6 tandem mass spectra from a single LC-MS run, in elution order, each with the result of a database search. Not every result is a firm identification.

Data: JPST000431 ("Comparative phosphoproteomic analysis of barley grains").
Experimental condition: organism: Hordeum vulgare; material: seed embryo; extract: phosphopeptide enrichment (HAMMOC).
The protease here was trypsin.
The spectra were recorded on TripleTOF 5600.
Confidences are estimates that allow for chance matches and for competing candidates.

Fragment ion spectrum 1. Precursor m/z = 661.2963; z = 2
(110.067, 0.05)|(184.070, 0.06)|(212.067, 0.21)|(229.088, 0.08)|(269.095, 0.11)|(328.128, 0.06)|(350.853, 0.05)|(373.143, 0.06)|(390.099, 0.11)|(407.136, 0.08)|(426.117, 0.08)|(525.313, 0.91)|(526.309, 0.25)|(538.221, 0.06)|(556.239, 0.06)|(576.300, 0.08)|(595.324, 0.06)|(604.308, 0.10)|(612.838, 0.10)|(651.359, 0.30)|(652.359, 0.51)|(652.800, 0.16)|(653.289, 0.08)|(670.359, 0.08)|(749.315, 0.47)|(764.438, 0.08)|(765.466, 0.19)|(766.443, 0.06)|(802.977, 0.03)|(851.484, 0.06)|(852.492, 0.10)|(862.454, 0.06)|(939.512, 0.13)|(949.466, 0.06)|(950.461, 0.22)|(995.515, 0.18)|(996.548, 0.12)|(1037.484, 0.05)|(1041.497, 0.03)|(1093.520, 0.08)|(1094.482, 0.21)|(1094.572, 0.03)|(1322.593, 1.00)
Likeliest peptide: NNGSSIGS(+79.97)PGPVR
Confidence: fairly confident, 90%
What each peak is:
(110.067, 0.05) "?"|(184.070, 0.06) "?"|(212.067, 0.21) "b2-NH3"|(229.088, 0.08) "?"|(269.095, 0.11) "?"|(328.128, 0.06) "?"|(350.853, 0.05) "?"|(373.143, 0.06) "b4"|(390.099, 0.11) "?"|(407.136, 0.08) "?"|(426.117, 0.08) "?"|(525.313, 0.91) "y5"|(526.309, 0.25) "?"|(538.221, 0.06) "?"|(556.239, 0.06) "b6-NH3"|(576.300, 0.08) "?"|(595.324, 0.06) "?"|(604.308, 0.10) "?"|(612.838, 0.10) "?"|(651.359, 0.30) "y7-H3PO4"|(652.359, 0.51) "?"|(652.800, 0.16) "?"|(653.289, 0.08) "?"|(670.359, 0.08) "?"|(749.315, 0.47) "?"|(764.438, 0.08) "y8-H3PO4"|(765.466, 0.19) "?"|(766.443, 0.06) "?"|(802.977, 0.03) "?"|(851.484, 0.06) "y9-H3PO4"|(852.492, 0.10) "?"|(862.454, 0.06) "?"|(939.512, 0.13) "?"|(949.466, 0.06) "y9"|(950.461, 0.22) "?"|(995.515, 0.18) "y11-H3PO4"|(996.548, 0.12) "?"|(1037.484, 0.05) "?"|(1041.497, 0.03) "?"|(1093.520, 0.08) "y11"|(1094.482, 0.21) "?"|(1094.572, 0.03) "?"|(1322.593, 1.00) "?"

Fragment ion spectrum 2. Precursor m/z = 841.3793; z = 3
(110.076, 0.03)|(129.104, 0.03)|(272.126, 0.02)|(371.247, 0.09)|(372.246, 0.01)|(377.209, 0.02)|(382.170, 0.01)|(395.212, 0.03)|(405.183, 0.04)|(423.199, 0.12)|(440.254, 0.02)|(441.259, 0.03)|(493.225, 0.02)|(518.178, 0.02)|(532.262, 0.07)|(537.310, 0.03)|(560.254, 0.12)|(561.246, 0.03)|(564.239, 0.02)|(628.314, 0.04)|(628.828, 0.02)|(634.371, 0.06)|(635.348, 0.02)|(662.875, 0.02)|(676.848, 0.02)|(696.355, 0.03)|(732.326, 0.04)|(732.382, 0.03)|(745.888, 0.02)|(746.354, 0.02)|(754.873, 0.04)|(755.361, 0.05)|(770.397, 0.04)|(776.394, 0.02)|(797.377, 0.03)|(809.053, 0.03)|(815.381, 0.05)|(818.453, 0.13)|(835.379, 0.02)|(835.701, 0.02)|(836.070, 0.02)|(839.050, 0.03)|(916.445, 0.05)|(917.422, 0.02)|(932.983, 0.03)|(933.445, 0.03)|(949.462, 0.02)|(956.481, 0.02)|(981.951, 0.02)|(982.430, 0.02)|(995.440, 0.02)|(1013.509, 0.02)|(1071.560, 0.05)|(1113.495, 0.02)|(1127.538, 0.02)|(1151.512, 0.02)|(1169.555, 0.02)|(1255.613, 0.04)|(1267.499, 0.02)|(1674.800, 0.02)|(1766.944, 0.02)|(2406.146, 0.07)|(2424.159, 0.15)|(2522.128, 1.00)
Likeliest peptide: (+42.01)-AATHHPASPTGGKPSS(+79.97)PSPPS(+79.97)PVR
Confidence: fairly confident, 90%
What each peak is:
(110.076, 0.03) "?"|(129.104, 0.03) "?"|(272.126, 0.02) "?"|(371.247, 0.09) "y3"|(372.246, 0.01) "?"|(377.209, 0.02) "?"|(382.170, 0.01) "?"|(395.212, 0.03) "?"|(405.183, 0.04) "b4-H2O"|(423.199, 0.12) "b4"|(440.254, 0.02) "y4-H3PO4"|(441.259, 0.03) "?"|(493.225, 0.02) "y9-H3PO4 2+"|(518.178, 0.02) "?"|(532.262, 0.07) "a5"|(537.310, 0.03) "y5-H3PO4"|(560.254, 0.12) "b5"|(561.246, 0.03) "?"|(564.239, 0.02) "?"|(628.314, 0.04) "b13 2+"|(628.828, 0.02) "?"|(634.371, 0.06) "y6-H3PO4"|(635.348, 0.02) "?"|(662.875, 0.02) "?"|(676.848, 0.02) "b14 2+"|(696.355, 0.03) "?"|(732.326, 0.04) "?"|(732.382, 0.03) "?"|(745.888, 0.02) "?"|(746.354, 0.02) "?"|(754.873, 0.04) "b16-H3PO4 2+"|(755.361, 0.05) "?"|(770.397, 0.04) "?"|(776.394, 0.02) "?"|(797.377, 0.03) "b8-H2O"|(809.053, 0.03) "?"|(815.381, 0.05) "b8"|(818.453, 0.13) "y8-H3PO4"|(835.379, 0.02) "precursor-H2O 3+"|(835.701, 0.02) "precursor-NH3 3+"|(836.070, 0.02) "?"|(839.050, 0.03) "?"|(916.445, 0.05) "y8"|(917.422, 0.02) "?"|(932.983, 0.03) "?"|(933.445, 0.03) "?"|(949.462, 0.02) "?"|(956.481, 0.02) "?"|(981.951, 0.02) "y19 2+"|(982.430, 0.02) "?"|(995.440, 0.02) "?"|(1013.509, 0.02) "?"|(1071.560, 0.05) "?"|(1113.495, 0.02) "?"|(1127.538, 0.02) "b12"|(1151.512, 0.02) "?"|(1169.555, 0.02) "y11-H3PO4"|(1255.613, 0.04) "b13"|(1267.499, 0.02) "y11"|(1674.800, 0.02) "?"|(1766.944, 0.02) "?"|(2406.146, 0.07) "?"|(2424.159, 0.15) "?"|(2522.128, 1.00) "precursor"

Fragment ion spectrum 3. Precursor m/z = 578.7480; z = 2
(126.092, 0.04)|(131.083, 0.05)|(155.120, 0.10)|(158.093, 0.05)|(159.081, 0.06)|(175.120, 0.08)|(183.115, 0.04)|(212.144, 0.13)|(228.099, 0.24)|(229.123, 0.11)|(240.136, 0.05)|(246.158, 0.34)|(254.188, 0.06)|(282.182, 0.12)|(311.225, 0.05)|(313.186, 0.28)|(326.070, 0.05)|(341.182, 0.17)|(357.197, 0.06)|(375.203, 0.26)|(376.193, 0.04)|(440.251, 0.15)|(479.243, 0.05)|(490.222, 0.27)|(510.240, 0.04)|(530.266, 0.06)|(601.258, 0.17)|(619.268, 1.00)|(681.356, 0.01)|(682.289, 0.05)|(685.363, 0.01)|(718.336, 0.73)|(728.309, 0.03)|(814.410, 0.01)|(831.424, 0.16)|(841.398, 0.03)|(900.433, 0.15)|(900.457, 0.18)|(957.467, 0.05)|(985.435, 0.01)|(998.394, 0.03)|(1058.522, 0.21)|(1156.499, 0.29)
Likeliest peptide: TGS(+79.97)LVEDEAR
Confidence: confident, 99%
What each peak is:
(126.092, 0.04) "?"|(131.083, 0.05) "a2"|(155.120, 0.10) "?"|(158.093, 0.05) "y1-NH3"|(159.081, 0.06) "?"|(175.120, 0.08) "y1"|(183.115, 0.04) "?"|(212.144, 0.13) "?"|(228.099, 0.24) "b3-H3PO4"|(229.123, 0.11) "?"|(240.136, 0.05) "?"|(246.158, 0.34) "y2"|(254.188, 0.06) "?"|(282.182, 0.12) "?"|(311.225, 0.05) "?"|(313.186, 0.28) "?"|(326.070, 0.05) "b3"|(341.182, 0.17) "b4-H3PO4"|(357.197, 0.06) "?"|(375.203, 0.26) "y3"|(376.193, 0.04) "?"|(440.251, 0.15) "b5-H3PO4"|(479.243, 0.05) "y9-H3PO4 2+"|(490.222, 0.27) "y4"|(510.240, 0.04) "?"|(530.266, 0.06) "?"|(601.258, 0.17) "y5-H2O"|(619.268, 1.00) "y5"|(681.356, 0.01) "?"|(682.289, 0.05) "?"|(685.363, 0.01) "?"|(718.336, 0.73) "y6"|(728.309, 0.03) "?"|(814.410, 0.01) "y7-NH3"|(831.424, 0.16) "y7"|(841.398, 0.03) "?"|(900.433, 0.15) "y8-H3PO4"|(900.457, 0.18) "?"|(957.467, 0.05) "y9-H3PO4"|(985.435, 0.01) "?"|(998.394, 0.03) "?"|(1058.522, 0.21) "?"|(1156.499, 0.29) "?"

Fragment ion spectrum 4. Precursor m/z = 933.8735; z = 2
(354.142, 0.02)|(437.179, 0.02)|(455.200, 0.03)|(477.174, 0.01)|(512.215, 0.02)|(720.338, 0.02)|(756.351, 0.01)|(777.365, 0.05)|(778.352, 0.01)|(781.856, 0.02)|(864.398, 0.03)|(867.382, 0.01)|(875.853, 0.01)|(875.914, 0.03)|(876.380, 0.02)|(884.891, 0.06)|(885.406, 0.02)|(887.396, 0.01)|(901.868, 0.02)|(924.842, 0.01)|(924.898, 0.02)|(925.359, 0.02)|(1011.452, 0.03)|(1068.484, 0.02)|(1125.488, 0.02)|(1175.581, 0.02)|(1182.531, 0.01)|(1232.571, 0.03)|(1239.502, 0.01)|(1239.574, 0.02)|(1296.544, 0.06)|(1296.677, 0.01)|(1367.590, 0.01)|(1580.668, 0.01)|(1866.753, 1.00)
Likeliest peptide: TSS(+79.97)SGAGGGGGFSGGNNM(+15.99)LR
Confidence: doubtful, 35%
Not ruled out: TSSS(+79.97)GAGGGGGFSGGNNM(+15.99)LR, doubtful, 30%; TS(+79.97)SSGAGGGGGFSGGNNM(+15.99)LR, doubtful, 20%; T(+79.97)SSSGAGGGGGFSGGNNM(+15.99)LR, doubtful, 10%
What each peak is, taking the likeliest candidate:
(354.142, 0.02) "?"|(437.179, 0.02) "?"|(455.200, 0.03) "?"|(477.174, 0.01) "?"|(512.215, 0.02) "?"|(720.338, 0.02) "y6"|(756.351, 0.01) "y17 2+"|(777.365, 0.05) "y7"|(778.352, 0.01) "?"|(781.856, 0.02) "?"|(864.398, 0.03) "y8"|(867.382, 0.01) "?"|(875.853, 0.01) "?"|(875.914, 0.03) "?"|(876.380, 0.02) "?"|(884.891, 0.06) "precursor-H3PO4 2+"|(885.406, 0.02) "?"|(887.396, 0.01) "?"|(901.868, 0.02) "precursor-CH4SO 2+"|(924.842, 0.01) "?"|(924.898, 0.02) "?"|(925.359, 0.02) "precursor-NH3 2+"|(1011.452, 0.03) "y9"|(1068.484, 0.02) "y10"|(1125.488, 0.02) "y11"|(1175.581, 0.02) "?"|(1182.531, 0.01) "y12"|(1232.571, 0.03) "y14-CH4SO"|(1239.502, 0.01) "?"|(1239.574, 0.02) "y13"|(1296.544, 0.06) "?"|(1296.677, 0.01) "?"|(1367.590, 0.01) "y15"|(1580.668, 0.01) "y18-H3PO4"|(1866.753, 1.00) "?"

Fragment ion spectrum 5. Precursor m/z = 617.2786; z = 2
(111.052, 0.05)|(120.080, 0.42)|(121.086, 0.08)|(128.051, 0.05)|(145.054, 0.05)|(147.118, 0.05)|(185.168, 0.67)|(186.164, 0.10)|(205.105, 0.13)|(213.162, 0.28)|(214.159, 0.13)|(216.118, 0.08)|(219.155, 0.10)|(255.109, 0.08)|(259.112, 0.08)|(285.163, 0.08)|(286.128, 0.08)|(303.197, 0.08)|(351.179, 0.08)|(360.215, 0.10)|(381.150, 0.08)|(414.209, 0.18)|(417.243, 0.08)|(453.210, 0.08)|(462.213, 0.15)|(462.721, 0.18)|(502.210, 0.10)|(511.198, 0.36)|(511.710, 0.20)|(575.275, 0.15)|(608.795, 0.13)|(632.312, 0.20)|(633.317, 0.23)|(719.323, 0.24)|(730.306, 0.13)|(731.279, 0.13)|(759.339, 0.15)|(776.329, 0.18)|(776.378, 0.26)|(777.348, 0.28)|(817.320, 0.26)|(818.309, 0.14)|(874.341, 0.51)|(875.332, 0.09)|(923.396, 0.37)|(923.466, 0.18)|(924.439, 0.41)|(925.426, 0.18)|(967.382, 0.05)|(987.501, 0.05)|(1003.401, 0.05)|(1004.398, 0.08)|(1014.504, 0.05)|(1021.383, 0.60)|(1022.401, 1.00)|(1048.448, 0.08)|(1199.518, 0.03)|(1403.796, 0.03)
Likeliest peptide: LVFGSGGSQSS(+79.97)K
Confidence: leaning, 65%
Not ruled out: LVFGSGGSQS(+79.97)SK, doubtful, 15%
What each peak is, taking the likeliest candidate:
(111.052, 0.05) "?"|(120.080, 0.42) "immonium F"|(121.086, 0.08) "?"|(128.051, 0.05) "?"|(145.054, 0.05) "?"|(147.118, 0.05) "?"|(185.168, 0.67) "a2"|(186.164, 0.10) "?"|(205.105, 0.13) "?"|(213.162, 0.28) "b2"|(214.159, 0.13) "?"|(216.118, 0.08) "?"|(219.155, 0.10) "?"|(255.109, 0.08) "?"|(259.112, 0.08) "?"|(285.163, 0.08) "?"|(286.128, 0.08) "?"|(303.197, 0.08) "?"|(351.179, 0.08) "?"|(360.215, 0.10) "?"|(381.150, 0.08) "?"|(414.209, 0.18) "?"|(417.243, 0.08) "b4"|(453.210, 0.08) "?"|(462.213, 0.15) "y10-H3PO4 2+"|(462.721, 0.18) "?"|(502.210, 0.10) "?"|(511.198, 0.36) "y10 2+"|(511.710, 0.20) "?"|(575.275, 0.15) "y6-H3PO4"|(608.795, 0.13) "?"|(632.312, 0.20) "y7-H3PO4"|(633.317, 0.23) "?"|(719.323, 0.24) "y8-H3PO4"|(730.306, 0.13) "?"|(731.279, 0.13) "?"|(759.339, 0.15) "?"|(776.329, 0.18) "?"|(776.378, 0.26) "?"|(777.348, 0.28) "?"|(817.320, 0.26) "y8"|(818.309, 0.14) "?"|(874.341, 0.51) "y9"|(875.332, 0.09) "?"|(923.396, 0.37) "?"|(923.466, 0.18) "?"|(924.439, 0.41) "?"|(925.426, 0.18) "?"|(967.382, 0.05) "?"|(987.501, 0.05) "?"|(1003.401, 0.05) "y10-H2O"|(1004.398, 0.08) "?"|(1014.504, 0.05) "?"|(1021.383, 0.60) "y10"|(1022.401, 1.00) "?"|(1048.448, 0.08) "?"|(1199.518, 0.03) "?"|(1403.796, 0.03) "?"

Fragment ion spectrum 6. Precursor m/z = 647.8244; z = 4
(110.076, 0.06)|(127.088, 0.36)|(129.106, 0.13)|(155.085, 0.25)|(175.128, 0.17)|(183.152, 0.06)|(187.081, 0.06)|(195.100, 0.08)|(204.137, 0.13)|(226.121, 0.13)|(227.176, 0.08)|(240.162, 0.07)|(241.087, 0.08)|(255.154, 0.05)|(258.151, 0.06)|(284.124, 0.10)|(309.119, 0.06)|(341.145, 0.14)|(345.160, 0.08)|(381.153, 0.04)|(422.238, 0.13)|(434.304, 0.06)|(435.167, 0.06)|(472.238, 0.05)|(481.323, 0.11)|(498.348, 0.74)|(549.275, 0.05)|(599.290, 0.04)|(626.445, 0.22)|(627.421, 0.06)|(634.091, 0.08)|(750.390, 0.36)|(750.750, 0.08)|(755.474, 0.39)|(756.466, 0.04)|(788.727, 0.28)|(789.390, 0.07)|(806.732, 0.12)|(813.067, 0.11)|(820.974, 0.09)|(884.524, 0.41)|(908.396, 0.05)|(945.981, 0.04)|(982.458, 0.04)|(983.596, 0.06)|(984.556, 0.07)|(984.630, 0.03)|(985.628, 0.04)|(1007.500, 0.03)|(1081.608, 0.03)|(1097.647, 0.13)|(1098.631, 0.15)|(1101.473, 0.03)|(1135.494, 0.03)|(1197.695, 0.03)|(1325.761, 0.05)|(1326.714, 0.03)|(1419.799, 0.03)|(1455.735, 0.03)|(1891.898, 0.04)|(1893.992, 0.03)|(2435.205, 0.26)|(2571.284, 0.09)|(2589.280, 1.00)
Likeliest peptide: GPADGGNEGGHGKEEVNVEEKPLLR
Confidence: fairly confident, 90%
What each peak is:
(110.076, 0.06) "?"|(127.088, 0.36) "a2"|(129.106, 0.13) "?"|(155.085, 0.25) "b2"|(175.128, 0.17) "?"|(183.152, 0.06) "?"|(187.081, 0.06) "?"|(195.100, 0.08) "?"|(204.137, 0.13) "?"|(226.121, 0.13) "b3"|(227.176, 0.08) "?"|(240.162, 0.07) "?"|(241.087, 0.08) "?"|(255.154, 0.05) "?"|(258.151, 0.06) "?"|(284.124, 0.10) "internal PAD"|(309.119, 0.06) "?"|(341.145, 0.14) "b4"|(345.160, 0.08) "?"|(381.153, 0.04) "internal EGGH"|(422.238, 0.13) "?"|(434.304, 0.06) "?"|(435.167, 0.06) "?"|(472.238, 0.05) "?"|(481.323, 0.11) "y4-NH3"|(498.348, 0.74) "y4"|(549.275, 0.05) "?"|(599.290, 0.04) "?"|(626.445, 0.22) "y5"|(627.421, 0.06) "?"|(634.091, 0.08) "?"|(750.390, 0.36) "?"|(750.750, 0.08) "?"|(755.474, 0.39) "y6"|(756.466, 0.04) "?"|(788.727, 0.28) "?"|(789.390, 0.07) "?"|(806.732, 0.12) "?"|(813.067, 0.11) "?"|(820.974, 0.09) "?"|(884.524, 0.41) "y7"|(908.396, 0.05) "b19-H2O 2+"|(945.981, 0.04) "?"|(982.458, 0.04) "?"|(983.596, 0.06) "y8"|(984.556, 0.07) "?"|(984.630, 0.03) "?"|(985.628, 0.04) "?"|(1007.500, 0.03) "?"|(1081.608, 0.03) "?"|(1097.647, 0.13) "y9"|(1098.631, 0.15) "?"|(1101.473, 0.03) "?"|(1135.494, 0.03) "?"|(1197.695, 0.03) "?"|(1325.761, 0.05) "y11"|(1326.714, 0.03) "?"|(1419.799, 0.03) "?"|(1455.735, 0.03) "?"|(1891.898, 0.04) "?"|(1893.992, 0.03) "?"|(2435.205, 0.26) "?"|(2571.284, 0.09) "?"|(2589.280, 1.00) "?"